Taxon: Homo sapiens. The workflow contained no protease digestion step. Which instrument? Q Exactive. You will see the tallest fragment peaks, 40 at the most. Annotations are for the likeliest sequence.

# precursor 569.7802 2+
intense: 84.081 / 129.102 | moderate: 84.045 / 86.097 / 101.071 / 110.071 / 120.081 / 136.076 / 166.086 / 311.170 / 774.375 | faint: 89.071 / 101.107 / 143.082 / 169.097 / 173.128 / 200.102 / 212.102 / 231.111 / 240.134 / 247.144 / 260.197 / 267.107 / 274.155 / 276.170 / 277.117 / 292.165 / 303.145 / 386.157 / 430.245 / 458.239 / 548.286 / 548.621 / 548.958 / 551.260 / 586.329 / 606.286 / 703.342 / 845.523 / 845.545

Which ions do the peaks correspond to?
166.086 [y1+ +F], 292.165 [b2+ +KY], 606.286 [b5+ +QDA], 703.342 [b6+ +P], 774.375 [b7+ +A], 277.117 [y2-NH3+], 274.155 [b2-H2O+], 101.107 [a1+], 240.134 [int. APA], 311.170 [int. APAA], 84.045 [immonium Q-NH3], 84.081 [immonium K-NH3], 101.071 [immonium Q], 120.081 [immonium F], 136.076 [immonium Y]

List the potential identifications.
KYQDAPAAQF, 0.99

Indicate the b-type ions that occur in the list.
b2, b5, b6 and b7.

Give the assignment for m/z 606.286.
Assignment for m/z 606.286: b5+, i.e. the first 5 residues (KYQDA), charge 1+.

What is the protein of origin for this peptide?
Kelch-like ECH-associated protein 1 (KEAP1, Q14145), residues 84 to 93.